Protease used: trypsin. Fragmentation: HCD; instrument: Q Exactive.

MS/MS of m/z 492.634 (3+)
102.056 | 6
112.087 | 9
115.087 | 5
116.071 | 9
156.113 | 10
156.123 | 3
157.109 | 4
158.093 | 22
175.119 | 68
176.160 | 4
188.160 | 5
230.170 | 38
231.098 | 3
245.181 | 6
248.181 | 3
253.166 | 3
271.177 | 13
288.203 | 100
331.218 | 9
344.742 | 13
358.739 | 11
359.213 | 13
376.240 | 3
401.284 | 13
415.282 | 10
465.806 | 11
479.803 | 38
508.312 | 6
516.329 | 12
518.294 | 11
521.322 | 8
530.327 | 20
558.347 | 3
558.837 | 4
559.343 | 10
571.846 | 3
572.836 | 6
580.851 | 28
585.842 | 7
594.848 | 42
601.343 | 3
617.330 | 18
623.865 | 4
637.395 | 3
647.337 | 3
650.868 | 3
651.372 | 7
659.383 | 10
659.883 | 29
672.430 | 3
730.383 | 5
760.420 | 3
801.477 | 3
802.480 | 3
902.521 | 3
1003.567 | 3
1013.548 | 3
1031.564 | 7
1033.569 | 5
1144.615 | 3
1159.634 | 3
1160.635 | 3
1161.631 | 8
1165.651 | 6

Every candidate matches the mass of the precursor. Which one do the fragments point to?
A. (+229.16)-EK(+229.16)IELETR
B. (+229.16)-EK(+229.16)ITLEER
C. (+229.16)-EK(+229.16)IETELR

Best fit: C
b and y ions matched: 9 for A, 8 for B and 12 for C.

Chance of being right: 0.99
Matched peaks:
y2: 288.203
y1: 175.119
b6^2+: 594.848
b4^2+: 479.803
whole tag: 230.170
y1-NH3: 158.093
b5^2+: 530.327
b1: 359.213
y2-NH3: 271.177
y4: 518.294
b2^2+: 358.739
y7^2+: 559.343
b3^2+: 415.282
Imm-R-NH3: 112.087
a1: 331.218
b5-H2O^2+: 521.322
b6-H2O^2+: 585.842
Imm-E: 102.056
y1-H2O: 157.109
y5: 647.337
y6: 760.420
internal ET: 231.098